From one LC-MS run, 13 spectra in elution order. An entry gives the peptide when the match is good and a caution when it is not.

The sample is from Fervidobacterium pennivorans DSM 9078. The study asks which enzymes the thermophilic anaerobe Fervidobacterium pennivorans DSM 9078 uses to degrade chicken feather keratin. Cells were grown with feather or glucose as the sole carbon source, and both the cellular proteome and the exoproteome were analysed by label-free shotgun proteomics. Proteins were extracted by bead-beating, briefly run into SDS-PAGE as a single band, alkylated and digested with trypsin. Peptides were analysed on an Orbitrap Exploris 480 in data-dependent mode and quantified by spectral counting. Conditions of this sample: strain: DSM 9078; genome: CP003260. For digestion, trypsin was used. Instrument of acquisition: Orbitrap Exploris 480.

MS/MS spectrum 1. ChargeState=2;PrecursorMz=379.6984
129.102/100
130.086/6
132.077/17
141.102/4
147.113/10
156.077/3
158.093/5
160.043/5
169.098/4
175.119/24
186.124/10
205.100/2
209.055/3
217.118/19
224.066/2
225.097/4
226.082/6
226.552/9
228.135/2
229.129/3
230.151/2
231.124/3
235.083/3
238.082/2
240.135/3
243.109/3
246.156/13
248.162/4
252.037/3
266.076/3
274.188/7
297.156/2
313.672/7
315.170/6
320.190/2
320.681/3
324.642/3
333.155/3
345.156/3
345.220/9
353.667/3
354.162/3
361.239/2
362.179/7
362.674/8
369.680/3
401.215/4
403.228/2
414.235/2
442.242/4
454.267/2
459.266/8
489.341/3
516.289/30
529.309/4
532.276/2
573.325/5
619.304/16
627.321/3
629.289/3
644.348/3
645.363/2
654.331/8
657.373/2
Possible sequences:
- NQGNVAR: 0.99
Calculated monoisotopic mass: 757.3831 Da
Share of listed intensity explained: 23%
From protein: ABC-type dipeptide transport system, periplasmic component (Ferpe_0761, H9UBI5)
Observed mass: 757.382 Da
Termini: one end was not made by the enzyme
Order not shown by the fragments: N4-V5
Fragment annotation: 175.12 -> y1, 246.16 -> y2, 459.27 -> y4, 516.29 -> y5, 644.35 -> y6, 243.11 -> b2, 158.09 -> y1-NH3, 229.13 -> y2-NH3, 442.24 -> y4-NH3, 627.32 -> y6-NH3, 225.10 -> b2-H2O, 226.08 -> b2-NH3

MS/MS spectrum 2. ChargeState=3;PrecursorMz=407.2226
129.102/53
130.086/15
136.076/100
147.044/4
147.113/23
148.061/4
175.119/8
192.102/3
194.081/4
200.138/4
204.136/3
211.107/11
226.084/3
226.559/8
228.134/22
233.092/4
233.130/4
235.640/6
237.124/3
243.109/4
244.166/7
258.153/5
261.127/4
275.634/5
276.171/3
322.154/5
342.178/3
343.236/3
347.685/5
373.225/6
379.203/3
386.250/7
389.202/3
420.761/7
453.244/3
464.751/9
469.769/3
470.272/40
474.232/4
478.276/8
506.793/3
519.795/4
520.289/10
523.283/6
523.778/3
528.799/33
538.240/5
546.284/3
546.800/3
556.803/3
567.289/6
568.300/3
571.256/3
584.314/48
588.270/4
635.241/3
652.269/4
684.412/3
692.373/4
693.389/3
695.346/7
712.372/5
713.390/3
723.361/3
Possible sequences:
- YTDRNGRPLK: 0.99
Calculated monoisotopic mass: 1218.6469 Da
Share of listed intensity explained: 44%
From protein: DNA-directed RNA polymerase subunit beta' (rpoC, H9UF08)
Observed mass: 1218.646 Da
Termini: one end was not made by the enzyme
Order not shown by the fragments: N5-L9
Fragment annotation: 147.11 -> y1, 684.41 -> y6, 420.76 -> y7²⁺, 478.28 -> y8²⁺, 528.80 -> y9²⁺, 129.10 -> y1-H2O, 130.09 -> y1-NH3, 519.80 -> y9-H2O²⁺, 520.29 -> y9-NH3²⁺, 237.12 -> a2, 136.08 -> immonium Y

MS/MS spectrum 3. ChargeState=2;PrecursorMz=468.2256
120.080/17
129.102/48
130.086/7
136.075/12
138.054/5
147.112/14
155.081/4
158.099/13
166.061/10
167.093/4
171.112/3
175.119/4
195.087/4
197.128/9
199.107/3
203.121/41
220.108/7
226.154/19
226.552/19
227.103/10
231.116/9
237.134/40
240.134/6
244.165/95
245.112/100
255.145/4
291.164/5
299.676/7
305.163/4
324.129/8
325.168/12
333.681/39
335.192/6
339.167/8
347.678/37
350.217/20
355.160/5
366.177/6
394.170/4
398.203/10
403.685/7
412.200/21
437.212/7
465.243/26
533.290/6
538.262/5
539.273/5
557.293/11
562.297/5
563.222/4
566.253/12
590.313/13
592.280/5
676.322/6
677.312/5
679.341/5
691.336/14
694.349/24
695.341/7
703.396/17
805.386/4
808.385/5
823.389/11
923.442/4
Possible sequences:
- VHIDPEPE: 0.98
Calculated monoisotopic mass: 934.4396 Da
Share of listed intensity explained: 24%
From protein: D-glycerate permease (Ferpe_1488, H9UDG4)
Observed mass: 934.437 Da
Termini: one end was not made by the enzyme
Order not shown by the fragments: V1-H2, P7-E8
Fragment annotation: 245.11 -> y2, 237.13 -> b2, 350.22 -> b3, 465.24 -> b4, 562.30 -> b5, 691.34 -> b6, 227.10 -> y2-H2O, 366.18 -> internal HID

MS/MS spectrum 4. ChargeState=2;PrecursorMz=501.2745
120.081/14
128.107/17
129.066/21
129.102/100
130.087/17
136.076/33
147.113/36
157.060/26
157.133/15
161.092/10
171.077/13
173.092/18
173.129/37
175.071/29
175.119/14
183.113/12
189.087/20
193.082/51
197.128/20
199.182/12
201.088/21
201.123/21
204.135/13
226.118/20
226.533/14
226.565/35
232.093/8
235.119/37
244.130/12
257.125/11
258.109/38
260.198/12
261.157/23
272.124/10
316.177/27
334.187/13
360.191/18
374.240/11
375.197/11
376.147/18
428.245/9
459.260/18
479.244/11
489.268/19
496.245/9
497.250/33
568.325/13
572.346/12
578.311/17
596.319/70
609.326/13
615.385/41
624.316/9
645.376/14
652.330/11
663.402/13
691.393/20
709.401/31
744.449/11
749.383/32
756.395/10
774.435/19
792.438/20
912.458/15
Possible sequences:
- GAEVFHTLK: 0.70
Observed mass: 1000.534 Da
Fragment annotation: 147.11 -> y1, 260.20 -> y2, 645.38 -> y5, 744.45 -> y6, 129.07 -> b2, 258.11 -> b3, 129.10 -> y1-H2O, 130.09 -> y1-NH3, 428.25 -> y7-H2O²⁺, 120.08 -> immonium F

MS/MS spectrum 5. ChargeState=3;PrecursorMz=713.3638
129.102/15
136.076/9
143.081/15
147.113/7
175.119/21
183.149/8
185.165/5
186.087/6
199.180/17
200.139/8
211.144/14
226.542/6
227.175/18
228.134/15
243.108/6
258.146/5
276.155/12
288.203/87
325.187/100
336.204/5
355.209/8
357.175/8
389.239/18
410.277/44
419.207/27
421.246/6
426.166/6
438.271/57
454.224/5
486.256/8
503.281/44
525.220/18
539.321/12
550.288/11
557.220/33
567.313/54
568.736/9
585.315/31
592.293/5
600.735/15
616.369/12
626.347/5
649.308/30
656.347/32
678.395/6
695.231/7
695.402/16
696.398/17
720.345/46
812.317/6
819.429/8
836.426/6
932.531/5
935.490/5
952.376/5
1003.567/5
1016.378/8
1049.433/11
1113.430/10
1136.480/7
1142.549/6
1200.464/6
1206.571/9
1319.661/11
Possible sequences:
- AAGGQVVVHIASDNVAGGAM(ox)AAR: 0.90
Calculated monoisotopic mass: 2137.0698 Da
Share of listed intensity explained: 16%
From protein: Monosaccharide ABC transporter substrate-binding protein, CUT2 family (Ferpe_0154, H9U9W4)
Observed mass: 2137.070 Da
Termini: one end was not made by the enzyme
Order not shown by the fragments: G3-I10, S12-N14, G17-A22
Fragment annotation: 175.12 -> y1, 649.31 -> y7, 720.35 -> y8, 143.08 -> b2, 932.53 -> b10, 1003.57 -> b11, 1319.66 -> b14, 656.35 -> y8-CH4SO, 1142.55 -> y13-CH4SO

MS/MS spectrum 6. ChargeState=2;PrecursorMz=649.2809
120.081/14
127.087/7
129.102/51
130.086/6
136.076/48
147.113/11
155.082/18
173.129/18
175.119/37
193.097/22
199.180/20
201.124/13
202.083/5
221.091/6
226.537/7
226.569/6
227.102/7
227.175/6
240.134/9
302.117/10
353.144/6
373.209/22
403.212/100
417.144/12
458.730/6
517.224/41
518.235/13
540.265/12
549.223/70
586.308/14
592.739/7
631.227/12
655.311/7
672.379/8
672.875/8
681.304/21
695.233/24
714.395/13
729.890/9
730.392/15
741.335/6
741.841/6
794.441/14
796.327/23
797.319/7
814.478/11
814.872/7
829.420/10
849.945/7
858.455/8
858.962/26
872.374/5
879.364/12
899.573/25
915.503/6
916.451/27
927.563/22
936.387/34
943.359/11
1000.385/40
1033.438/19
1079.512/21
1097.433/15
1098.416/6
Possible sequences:
- LSPGM(ox)DYDPMR: 0.99
Calculated monoisotopic mass: 1296.5479 Da
Share of listed intensity explained: 51%
From protein: ABC-type dipeptide transport system, periplasmic component (Ferpe_1462, H9UDD8)
Observed mass: 1296.547 Da
Termini: one end was not made by the enzyme
Order not shown by the fragments: P9-M10
Fragment annotation: 175.12 -> y1, 403.21 -> y3, 518.24 -> y4, 681.30 -> y5, 796.33 -> y6, 943.36 -> y7, 1000.39 -> y8, 1097.43 -> y9, 549.22 -> y9²⁺, 592.74 -> y10²⁺, 201.12 -> b2, 879.36 -> y7-CH4SO, 936.39 -> y8-CH4SO, 1033.44 -> y9-CH4SO, 517.22 -> y9-CH4SO²⁺, 173.13 -> a2, 302.12 -> internal PGM(ox), 417.14 -> internal PGM(ox)D, 695.23 -> internal PGM(ox)DYD, 136.08 -> immonium Y

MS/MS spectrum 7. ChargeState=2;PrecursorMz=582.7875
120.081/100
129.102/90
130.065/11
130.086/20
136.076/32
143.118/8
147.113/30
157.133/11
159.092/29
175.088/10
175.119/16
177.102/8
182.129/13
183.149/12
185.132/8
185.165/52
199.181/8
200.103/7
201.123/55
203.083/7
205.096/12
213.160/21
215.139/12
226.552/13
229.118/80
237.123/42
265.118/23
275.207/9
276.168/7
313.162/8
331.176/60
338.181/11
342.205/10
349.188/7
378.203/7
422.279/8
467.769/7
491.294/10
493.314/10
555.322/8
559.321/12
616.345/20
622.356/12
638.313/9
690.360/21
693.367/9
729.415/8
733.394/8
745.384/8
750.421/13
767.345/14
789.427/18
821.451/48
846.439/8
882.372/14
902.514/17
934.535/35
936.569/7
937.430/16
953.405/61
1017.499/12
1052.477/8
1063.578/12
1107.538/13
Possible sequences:
- FGNTEGPIW(ox)K: 0.75
Observed mass: 1163.560 Da
Fragment annotation: 147.11 -> y1, 349.19 -> y2, 559.32 -> y4, 616.35 -> y5, 745.38 -> y6, 846.44 -> y7, 1017.50 -> y9, 205.10 -> b2, 129.10 -> y1-H2O, 130.09 -> y1-NH3, 331.18 -> y2-H2O, 177.10 -> a2, 120.08 -> immonium F, 159.09 -> immonium W

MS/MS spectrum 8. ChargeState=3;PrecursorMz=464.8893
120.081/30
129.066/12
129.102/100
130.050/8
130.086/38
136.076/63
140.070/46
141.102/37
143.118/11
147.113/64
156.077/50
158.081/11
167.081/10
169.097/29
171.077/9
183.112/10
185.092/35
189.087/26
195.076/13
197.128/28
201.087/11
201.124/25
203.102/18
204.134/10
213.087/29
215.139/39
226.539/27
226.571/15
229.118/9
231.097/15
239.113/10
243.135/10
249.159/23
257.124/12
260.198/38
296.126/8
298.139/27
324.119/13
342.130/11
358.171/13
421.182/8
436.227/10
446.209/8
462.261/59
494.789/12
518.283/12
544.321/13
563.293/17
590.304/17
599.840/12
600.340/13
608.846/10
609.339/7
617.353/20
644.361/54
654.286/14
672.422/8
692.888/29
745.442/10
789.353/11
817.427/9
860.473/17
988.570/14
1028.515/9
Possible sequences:
- SEGRFPDFVTTH: 0.55
Observed mass: 1391.646 Da
Fragment annotation: 156.08 -> y1, 257.12 -> y2, 129.07 -> y2²⁺, 358.17 -> y3, 789.35 -> b7, 239.11 -> y2-H2O, 189.09 -> a2, 120.08 -> immonium F

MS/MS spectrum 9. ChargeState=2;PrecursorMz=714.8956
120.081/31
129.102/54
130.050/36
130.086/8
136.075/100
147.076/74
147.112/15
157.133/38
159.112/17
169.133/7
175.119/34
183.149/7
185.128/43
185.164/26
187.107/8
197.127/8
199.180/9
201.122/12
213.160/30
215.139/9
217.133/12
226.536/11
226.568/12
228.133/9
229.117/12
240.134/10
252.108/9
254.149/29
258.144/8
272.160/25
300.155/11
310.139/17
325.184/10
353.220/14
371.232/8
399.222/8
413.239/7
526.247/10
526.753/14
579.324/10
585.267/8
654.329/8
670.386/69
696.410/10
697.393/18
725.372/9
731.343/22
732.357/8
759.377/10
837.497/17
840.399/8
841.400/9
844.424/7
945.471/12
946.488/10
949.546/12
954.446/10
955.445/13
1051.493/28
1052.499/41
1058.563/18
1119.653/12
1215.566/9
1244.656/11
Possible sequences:
- IASVLTIHNLGYQ: 0.99
Calculated monoisotopic mass: 1427.7773 Da
Share of listed intensity explained: 52%
From protein: Glycogen synthase (glgA, H9UAQ9)
Observed mass: 1427.777 Da
Termini: one end was not made by the enzyme
Order not shown by the fragments: I1-A2, H8-N9, L10-G11
Fragment annotation: 147.08 -> y1, 310.14 -> y2, 731.34 -> y6, 844.42 -> y7, 945.47 -> y8, 1058.56 -> y9, 579.32 -> y10²⁺, 1244.66 -> y11, 185.13 -> b2, 272.16 -> b3, 371.23 -> b4, 949.55 -> b9, 1119.65 -> b11, 130.05 -> y1-NH3, 254.15 -> b3-H2O, 353.22 -> b4-H2O, 157.13 -> a2, 159.11 -> internal SV-CO, 185.16 -> internal VL-CO, 187.11 -> internal SV, 197.13 -> internal LT-H2O, 213.16 -> internal VL, 215.14 -> internal LT, 228.13 -> internal NL, 240.13 -> internal ASV-H2O, 252.11 -> internal HN, 258.14 -> internal ASV, 136.08 -> immonium Y

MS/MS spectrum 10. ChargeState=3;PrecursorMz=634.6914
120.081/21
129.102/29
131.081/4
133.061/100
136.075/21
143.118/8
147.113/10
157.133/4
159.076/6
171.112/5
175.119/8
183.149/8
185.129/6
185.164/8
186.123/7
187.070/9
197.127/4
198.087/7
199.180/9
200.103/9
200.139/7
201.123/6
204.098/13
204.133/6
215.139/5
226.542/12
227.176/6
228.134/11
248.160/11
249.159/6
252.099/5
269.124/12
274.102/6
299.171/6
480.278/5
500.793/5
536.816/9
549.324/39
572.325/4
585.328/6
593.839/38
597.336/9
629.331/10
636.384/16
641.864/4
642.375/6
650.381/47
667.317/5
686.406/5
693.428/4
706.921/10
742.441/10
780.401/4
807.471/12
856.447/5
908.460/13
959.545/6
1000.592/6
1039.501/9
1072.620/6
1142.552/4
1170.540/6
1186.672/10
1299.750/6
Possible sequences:
- LKRPYGPFLNIIAQSAN: 0.99
Calculated monoisotopic mass: 1901.0523 Da
Share of listed intensity explained: 54%
From protein: ABC-type dipeptide transport system, periplasmic component (Ferpe_0761, H9UBI5)
Observed mass: 1901.052 Da
Termini: one end was not made by the enzyme
Order not shown by the fragments: L1-F8, Q14-S15
Fragment annotation: 133.06 -> y1, 204.10 -> y2, 959.55 -> b8, 480.28 -> b8²⁺, 1072.62 -> b9, 536.82 -> b9²⁺, 1186.67 -> b10, 593.84 -> b10²⁺, 1299.75 -> b11, 650.38 -> b11²⁺, 706.92 -> b12²⁺, 742.44 -> b13²⁺, 187.07 -> y2-NH3, 274.10 -> y3-NH3, 585.33 -> b10-NH3²⁺, 641.86 -> b11-NH3²⁺, 131.08 -> internal SA-CO, 157.13 -> internal IA-CO, 159.08 -> internal SA, 185.13 -> internal IA, 199.18 -> internal II-CO, 200.10 -> internal AQ, 200.14 -> internal LN-CO, 227.18 -> internal II, 228.13 -> internal LN, 120.08 -> immonium F, 136.08 -> immonium Y

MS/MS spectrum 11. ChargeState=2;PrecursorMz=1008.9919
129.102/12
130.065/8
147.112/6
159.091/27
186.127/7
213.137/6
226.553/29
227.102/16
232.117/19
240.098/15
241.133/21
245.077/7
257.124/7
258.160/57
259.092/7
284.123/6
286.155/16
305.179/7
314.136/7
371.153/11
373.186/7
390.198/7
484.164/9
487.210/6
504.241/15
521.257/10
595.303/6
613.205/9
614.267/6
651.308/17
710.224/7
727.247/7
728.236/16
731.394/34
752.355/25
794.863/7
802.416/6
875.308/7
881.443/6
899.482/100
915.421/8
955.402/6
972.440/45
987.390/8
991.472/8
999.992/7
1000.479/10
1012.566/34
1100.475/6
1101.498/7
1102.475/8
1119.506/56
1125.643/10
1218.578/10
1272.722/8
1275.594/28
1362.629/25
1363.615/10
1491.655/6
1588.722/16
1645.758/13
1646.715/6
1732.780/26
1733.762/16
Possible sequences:
- QQEDEDFIIPAPITDGTK: 0.99
Calculated monoisotopic mass: 2015.9688 Da
Share of listed intensity explained: 34%
From protein: Aspartate carbamoyltransferase (Ferpe_0278, H9UA76)
Observed mass: 2015.969 Da
Termini: one end was not made by the enzyme
Order not shown by the fragments: E3-D6, P12-I13, T14-D15, G16-T17
Fragment annotation: 147.11 -> y1, 305.18 -> y3, 521.26 -> y5, 731.39 -> y7, 802.42 -> y8, 899.48 -> y9, 1012.57 -> y10, 1125.64 -> y11, 1272.72 -> y12, 257.12 -> b2, 129.10 -> y1-H2O, 240.10 -> b2-NH3, 484.16 -> b4-NH3, 613.21 -> b5-NH3, 727.25 -> b6-H2O, 728.24 -> b6-NH3, 875.31 -> b7-NH3, 987.39 -> b8-H2O, 1100.48 -> b9-H2O, 999.99 -> parent-H2O²⁺, 1000.48 -> parent-NH3²⁺, 595.30 -> internal PAPITD

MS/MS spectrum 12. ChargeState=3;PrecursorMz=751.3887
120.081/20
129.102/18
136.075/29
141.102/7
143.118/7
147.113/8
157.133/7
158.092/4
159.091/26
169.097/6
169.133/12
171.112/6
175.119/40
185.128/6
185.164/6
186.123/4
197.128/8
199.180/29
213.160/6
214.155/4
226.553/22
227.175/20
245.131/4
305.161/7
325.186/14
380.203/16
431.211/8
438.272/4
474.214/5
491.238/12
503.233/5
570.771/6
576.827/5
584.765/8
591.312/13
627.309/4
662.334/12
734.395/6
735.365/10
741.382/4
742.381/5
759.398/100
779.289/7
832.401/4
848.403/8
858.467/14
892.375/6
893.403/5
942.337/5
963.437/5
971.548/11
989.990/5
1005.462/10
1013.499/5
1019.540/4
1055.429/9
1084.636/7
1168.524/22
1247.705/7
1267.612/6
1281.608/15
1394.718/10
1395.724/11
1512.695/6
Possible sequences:
- ILYC(cam)GGGHFYLLVPASTIDR: 0.90
Calculated monoisotopic mass: 2251.1460 Da
Share of listed intensity explained: 58%
From protein: CRISPR system single-strand-specific deoxyribonuclease Cas10/Csm1 (subtype III-A) (Ferpe_1554, H9UDM8)
Observed mass: 2251.144 Da
Termini: one end was not made by the enzyme
Order not shown by the fragments: Y3-F9, P14-A15, S16-D19
Fragment annotation: 175.12 -> y1, 591.31 -> y5, 759.40 -> y7, 380.20 -> y7²⁺, 858.47 -> y8, 971.55 -> y9, 1084.64 -> y10, 1247.71 -> y11, 1013.50 -> y18²⁺, 227.18 -> b2, 1005.46 -> b9, 503.23 -> b9²⁺, 1168.52 -> b10, 584.77 -> b10²⁺, 1281.61 -> b11, 158.09 -> y1-NH3, 741.38 -> y7-H2O, 199.18 -> a2, 141.10 -> internal PA-CO, 169.10 -> internal PA, 169.13 -> internal VP-CO, 185.16 -> internal LV-CO, 197.13 -> internal VP, 213.16 -> internal LV, 120.08 -> immonium F, 136.08 -> immonium Y

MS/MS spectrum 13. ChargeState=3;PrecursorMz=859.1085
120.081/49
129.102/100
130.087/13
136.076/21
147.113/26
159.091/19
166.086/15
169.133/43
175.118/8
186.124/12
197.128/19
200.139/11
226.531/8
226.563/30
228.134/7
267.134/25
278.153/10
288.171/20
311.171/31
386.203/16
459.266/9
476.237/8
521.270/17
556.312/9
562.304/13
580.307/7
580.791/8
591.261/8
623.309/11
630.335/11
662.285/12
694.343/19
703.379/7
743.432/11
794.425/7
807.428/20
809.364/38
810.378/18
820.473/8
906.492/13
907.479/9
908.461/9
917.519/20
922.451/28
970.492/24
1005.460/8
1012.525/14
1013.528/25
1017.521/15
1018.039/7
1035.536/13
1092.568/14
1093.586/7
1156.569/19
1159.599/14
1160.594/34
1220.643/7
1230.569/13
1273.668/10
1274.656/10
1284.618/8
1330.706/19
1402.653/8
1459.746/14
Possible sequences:
- QFSKPIGSFQGIQWYIADM(ox)ITK via the M+1 peak: 0.90
Calculated monoisotopic mass: 2573.2988 Da
Share of listed intensity explained: 40%
From protein: Acyl-CoA dehydrogenase (Ferpe_1160, H9UCL6)
Observed mass: 2574.304 Da (M+1 peak)
Order not shown by the fragments: Q1-I12, D18-T21
Fragment annotation: 147.11 -> y1, 623.31 -> y5, 694.34 -> y6, 807.43 -> y7, 970.49 -> y8, 1156.57 -> y9, 1284.62 -> y10, 129.10 -> y1-H2O, 130.09 -> y1-NH3, 743.43 -> y7-CH4SO, 906.49 -> y8-CH4SO, 1092.57 -> y9-CH4SO, 1159.60 -> b11-H2O, 580.79 -> b11-NH3²⁺, 1273.67 -> b12-NH3, 120.08 -> immonium F, 136.08 -> immonium Y, 159.09 -> immonium W, 1160.59 -> b11-H2O 13C